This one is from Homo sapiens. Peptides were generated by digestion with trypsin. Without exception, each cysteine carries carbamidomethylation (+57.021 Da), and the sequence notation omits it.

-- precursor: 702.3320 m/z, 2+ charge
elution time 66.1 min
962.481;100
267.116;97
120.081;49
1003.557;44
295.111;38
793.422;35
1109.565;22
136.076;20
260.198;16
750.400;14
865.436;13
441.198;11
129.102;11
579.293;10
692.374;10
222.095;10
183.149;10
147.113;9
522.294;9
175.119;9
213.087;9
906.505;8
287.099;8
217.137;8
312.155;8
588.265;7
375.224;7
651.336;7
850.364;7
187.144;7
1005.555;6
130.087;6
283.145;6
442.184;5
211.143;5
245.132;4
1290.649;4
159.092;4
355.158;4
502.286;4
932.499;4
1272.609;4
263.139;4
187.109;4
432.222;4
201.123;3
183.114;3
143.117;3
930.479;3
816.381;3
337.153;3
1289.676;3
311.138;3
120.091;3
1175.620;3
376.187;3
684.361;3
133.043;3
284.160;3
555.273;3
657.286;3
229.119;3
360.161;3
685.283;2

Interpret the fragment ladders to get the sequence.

Precursor neutral mass is 1402.649 Da (m/z 702.3320, charge state 2+).

Here is the y series, read from the C-terminus and starting from water plus a proton (19.018):
y1 147.113: +128.095 = K
y2 260.198: +113.085 = L/I
y3 375.224: +115.026 = D
y4 522.294: +147.070 = F
y5 651.336: +129.042 = E
y6 750.400: +99.064 = V
y7 865.436: +115.036 = D
y8 962.481: +97.045 = P
y9 1109.565: +147.084 = F
y10 1272.609: +163.044 = Y
Remaining mass between the last y ion and MH+: 131.05 = M

b ladder (N-terminus first), start = proton (1.007):
b2 295.111: +294.104 = a gap consistent with F + M(+15.99), or M + Y
b3 442.184: +147.073 = F

MYFPDVEFDIK is the matched peptide, and its calculated mass is 1402.648 Da. The steps do not tell L from I, so the letters chosen there are not shown by the ladders.

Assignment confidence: secure, 99%
Peak labels:
147.113 → y(1)
260.198 → y(2)
375.224 → y(3)
522.294 → y(4)
651.336 → y(5)
750.400 → y(6)
865.436 → y(7)
962.481 → y(8)
1109.565 → y(9)
555.273 → y(9)^2+
1272.609 → y(10)
295.111 → b(2)
442.184 → b(3)
129.102 → y(1)-H2O
130.087 → y(1)-NH3
267.116 → a(2)
201.123 → VE-CO internal
213.087 → PD internal
229.119 → VE internal
283.145 → YF-CO internal
311.138 → YF internal
312.155 → PDV internal
376.187 → VEF internal
441.198 → PDVE internal
588.265 → PDVEF internal
120.081 → imm(F)
136.076 → imm(Y)